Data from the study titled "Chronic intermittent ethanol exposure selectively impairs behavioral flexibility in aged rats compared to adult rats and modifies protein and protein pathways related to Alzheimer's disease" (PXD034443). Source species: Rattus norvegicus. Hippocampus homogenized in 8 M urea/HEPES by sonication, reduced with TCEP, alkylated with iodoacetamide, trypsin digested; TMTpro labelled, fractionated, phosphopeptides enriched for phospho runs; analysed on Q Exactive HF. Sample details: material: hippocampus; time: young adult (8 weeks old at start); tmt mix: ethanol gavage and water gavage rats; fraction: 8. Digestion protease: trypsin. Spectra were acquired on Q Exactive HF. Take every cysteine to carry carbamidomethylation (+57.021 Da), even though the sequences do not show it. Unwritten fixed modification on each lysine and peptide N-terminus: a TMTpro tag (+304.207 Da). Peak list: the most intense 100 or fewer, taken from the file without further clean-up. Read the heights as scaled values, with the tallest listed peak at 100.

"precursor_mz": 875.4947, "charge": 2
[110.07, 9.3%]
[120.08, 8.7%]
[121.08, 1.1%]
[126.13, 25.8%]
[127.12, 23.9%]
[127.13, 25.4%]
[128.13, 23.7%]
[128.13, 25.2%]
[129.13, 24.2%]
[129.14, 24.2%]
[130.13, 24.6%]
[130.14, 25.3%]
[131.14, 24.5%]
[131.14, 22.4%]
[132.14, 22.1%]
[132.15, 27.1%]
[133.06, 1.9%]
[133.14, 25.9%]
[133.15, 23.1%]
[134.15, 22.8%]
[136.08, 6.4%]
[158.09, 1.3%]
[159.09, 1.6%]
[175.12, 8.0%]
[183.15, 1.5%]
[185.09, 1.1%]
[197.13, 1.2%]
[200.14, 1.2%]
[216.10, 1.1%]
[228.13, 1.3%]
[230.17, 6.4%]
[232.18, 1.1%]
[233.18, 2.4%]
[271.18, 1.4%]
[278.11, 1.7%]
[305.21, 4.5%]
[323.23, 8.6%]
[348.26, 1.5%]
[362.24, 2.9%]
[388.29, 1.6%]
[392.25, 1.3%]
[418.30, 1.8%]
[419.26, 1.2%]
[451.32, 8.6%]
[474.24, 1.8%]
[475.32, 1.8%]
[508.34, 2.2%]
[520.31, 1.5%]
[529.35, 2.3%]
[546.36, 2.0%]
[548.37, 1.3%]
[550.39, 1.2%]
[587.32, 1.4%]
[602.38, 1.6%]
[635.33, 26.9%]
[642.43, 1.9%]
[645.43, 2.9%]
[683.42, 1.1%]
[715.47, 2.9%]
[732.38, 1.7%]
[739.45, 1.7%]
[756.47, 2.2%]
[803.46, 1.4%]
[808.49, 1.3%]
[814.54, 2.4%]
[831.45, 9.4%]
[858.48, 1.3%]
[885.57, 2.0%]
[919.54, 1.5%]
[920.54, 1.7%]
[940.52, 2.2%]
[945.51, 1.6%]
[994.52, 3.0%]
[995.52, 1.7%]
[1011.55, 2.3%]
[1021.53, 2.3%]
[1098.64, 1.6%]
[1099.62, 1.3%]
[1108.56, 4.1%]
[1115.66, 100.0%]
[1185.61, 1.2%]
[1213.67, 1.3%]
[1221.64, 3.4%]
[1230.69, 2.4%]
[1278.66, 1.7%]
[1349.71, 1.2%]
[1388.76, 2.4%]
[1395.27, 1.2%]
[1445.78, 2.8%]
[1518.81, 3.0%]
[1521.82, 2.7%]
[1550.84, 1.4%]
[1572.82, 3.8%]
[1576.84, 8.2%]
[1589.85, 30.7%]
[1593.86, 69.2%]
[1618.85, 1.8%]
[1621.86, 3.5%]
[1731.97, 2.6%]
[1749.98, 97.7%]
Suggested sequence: GGTDPVYNIGALLR
Confidence: confident
Backbone bonds with an ion: 12 of 13 | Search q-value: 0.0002 | Taxon: Rattus norvegicus | Precursor neutral mass: 1748.975 Da | Order taken from the database: none
Explained peaks: 126.13: reporter, 127.12: reporter, 127.13: reporter, 128.13: reporter, 128.13: reporter, 129.13: reporter, 129.14: reporter, 130.13: reporter, 130.14: reporter, 131.14: reporter, 131.14: reporter, 132.14: reporter, 132.15: reporter, 133.14: reporter, 133.15: reporter, 134.15: reporter, 136.08: imm Y, 158.09: y1-NH3, 175.12: y1, 271.18: y2-NH3, 305.21: whole tag, 362.24: b1, 419.26: b2, 474.24: PVYN internal, 520.31: b3, 529.35: y5, 587.32: PVYNI internal, 635.33: b4, 642.43: y6, 732.38: b5, 739.45: y7-NH3, 756.47: y7, 803.46: a6, 831.45: b6, 919.54: y8, 920.54: y8 iso1, 994.52: b7, 995.52: b7 iso1, 1098.64: y10-NH3, 1108.56: b8, 1115.66: y10, 1221.64: b9, 1230.69: y11, 1278.66: b10, 1349.71: b11, 1388.76: y13, 1749.98: prec